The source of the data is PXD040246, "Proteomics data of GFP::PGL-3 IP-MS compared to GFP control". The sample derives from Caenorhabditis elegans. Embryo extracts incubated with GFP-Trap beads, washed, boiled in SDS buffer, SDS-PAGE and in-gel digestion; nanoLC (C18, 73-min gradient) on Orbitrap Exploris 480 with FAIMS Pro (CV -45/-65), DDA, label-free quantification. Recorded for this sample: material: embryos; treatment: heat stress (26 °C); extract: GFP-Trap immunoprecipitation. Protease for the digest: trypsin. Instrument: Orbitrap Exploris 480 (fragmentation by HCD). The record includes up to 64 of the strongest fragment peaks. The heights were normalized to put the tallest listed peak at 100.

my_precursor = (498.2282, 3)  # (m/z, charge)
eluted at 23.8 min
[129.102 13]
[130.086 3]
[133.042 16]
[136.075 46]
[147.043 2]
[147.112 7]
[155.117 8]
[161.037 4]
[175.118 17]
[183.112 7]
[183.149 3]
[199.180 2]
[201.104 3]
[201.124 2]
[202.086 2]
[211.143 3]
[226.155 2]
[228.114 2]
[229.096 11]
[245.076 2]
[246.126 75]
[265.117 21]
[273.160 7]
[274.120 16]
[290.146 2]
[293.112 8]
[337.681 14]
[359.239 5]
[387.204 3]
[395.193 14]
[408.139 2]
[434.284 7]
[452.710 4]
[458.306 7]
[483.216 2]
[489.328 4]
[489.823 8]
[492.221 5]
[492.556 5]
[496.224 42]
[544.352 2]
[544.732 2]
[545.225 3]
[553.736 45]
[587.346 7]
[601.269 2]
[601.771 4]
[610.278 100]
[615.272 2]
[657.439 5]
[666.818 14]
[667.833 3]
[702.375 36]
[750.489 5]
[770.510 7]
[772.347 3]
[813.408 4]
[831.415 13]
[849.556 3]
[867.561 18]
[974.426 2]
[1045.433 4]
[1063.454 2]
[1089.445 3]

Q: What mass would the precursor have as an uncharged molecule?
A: Neutral mass: 1491.663 Da; formula: (m/z − 1.00728) × 3.

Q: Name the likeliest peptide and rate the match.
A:
1) C[+57.0215]LLDSDDEVRDR | 99%

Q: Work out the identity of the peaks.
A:
m/z 133.042: a1
m/z 175.118: y1
m/z 245.076: internal DE
m/z 246.126: a2
m/z 273.160: y4++
m/z 274.120: b2
m/z 290.146: y2
m/z 337.681: y5++
m/z 387.204: b3
m/z 395.193: y6++
m/z 452.710: y7++
m/z 492.221: precursor-H2O+++
m/z 492.556: precursor-H2O+++ isotope
m/z 496.224: y8++
m/z 544.732: y9-H2O++
m/z 545.225: y9-NH3++
m/z 553.736: y9++
m/z 601.269: y10-H2O++
m/z 601.771: y10-NH3++
m/z 610.278: y10++
m/z 666.818: y11++
m/z 772.347: y6-NH3
m/z 1089.445: y9-NH3